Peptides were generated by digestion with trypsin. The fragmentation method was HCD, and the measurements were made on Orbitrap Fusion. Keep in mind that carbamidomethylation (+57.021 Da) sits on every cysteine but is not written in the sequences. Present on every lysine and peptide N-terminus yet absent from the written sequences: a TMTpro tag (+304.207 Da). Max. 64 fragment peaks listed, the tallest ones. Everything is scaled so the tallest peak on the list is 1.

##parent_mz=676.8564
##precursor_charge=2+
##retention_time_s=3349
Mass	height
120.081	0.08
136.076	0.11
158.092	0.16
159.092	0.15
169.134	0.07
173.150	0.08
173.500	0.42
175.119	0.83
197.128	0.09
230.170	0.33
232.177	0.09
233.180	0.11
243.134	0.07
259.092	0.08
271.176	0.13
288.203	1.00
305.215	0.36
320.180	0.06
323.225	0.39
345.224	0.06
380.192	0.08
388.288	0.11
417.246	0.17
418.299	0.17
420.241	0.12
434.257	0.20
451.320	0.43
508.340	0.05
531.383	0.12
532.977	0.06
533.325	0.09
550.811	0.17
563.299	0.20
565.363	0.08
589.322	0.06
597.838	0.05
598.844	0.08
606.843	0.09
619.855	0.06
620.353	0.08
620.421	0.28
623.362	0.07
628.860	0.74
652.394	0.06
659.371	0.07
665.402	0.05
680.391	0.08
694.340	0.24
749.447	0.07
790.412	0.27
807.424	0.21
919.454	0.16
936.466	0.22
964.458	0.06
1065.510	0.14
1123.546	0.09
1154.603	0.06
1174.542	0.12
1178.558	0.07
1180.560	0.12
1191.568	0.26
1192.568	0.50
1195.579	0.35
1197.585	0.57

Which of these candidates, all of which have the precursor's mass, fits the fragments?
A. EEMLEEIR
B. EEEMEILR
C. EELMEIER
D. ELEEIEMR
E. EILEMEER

A

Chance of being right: 99%
Ions assigned: y1+ 175.119 | y2+ 288.203 | y3+ 417.246 | y5+ 659.371 | y6+ 790.412 | y7+ 919.454 | b1+ 434.257 | b2+ 563.299 | b3+ 694.340 | b4+ 807.424 | b5+ 936.466 | b6+ 1065.510 | y1-NH3+ 158.092 | y2-NH3+ 271.176 | whole tag 305.215